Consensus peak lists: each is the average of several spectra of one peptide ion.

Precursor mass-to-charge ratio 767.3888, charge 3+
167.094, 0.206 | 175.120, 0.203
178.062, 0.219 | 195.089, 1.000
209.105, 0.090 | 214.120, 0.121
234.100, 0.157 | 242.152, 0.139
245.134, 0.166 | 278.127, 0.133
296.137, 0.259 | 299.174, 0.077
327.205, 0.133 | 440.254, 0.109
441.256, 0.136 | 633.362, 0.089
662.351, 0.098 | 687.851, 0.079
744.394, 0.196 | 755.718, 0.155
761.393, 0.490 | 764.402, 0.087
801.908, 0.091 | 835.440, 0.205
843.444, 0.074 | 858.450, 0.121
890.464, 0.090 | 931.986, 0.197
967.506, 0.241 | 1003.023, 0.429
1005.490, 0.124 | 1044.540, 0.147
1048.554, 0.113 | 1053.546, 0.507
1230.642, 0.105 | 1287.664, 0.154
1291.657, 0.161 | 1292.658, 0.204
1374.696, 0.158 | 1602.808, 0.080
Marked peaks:
- y(1), 175.120
- y(6), 662.351
- y(8), 890.464
- y(9), 1005.490
- y(11), 1230.642
- y(12), 1287.664
- y(13), 1374.696
- y(13) 2+, 687.851
- y(14) 2+, 744.394
- y(15), 1602.808
- y(15) 2+, 801.908
- y(16) 2+, 858.450
- y(17) 2+, 931.986
- y(18) 2+, 967.506
- y(19) 2+, 1003.023
- y(20) 2+, 1053.546
- b(2), 195.089
- b(3), 296.137
- y(20)-H2O 2+, 1044.540
- b(3)-H2O, 278.127
- a(2), 167.094
Best hit: GHTAAFIDLSGPKDEVSTALDR
Reliability: firm, 99%
Close rivals: none in contention
Molecular formula: C99H158N28O35 | Monoisotopic mass: 2299.1444 Da | Intensity explained: 61% | Bond coverage: 14 of 21

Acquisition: Sample: Escherichia coli. Note that fragmentation was by HCD.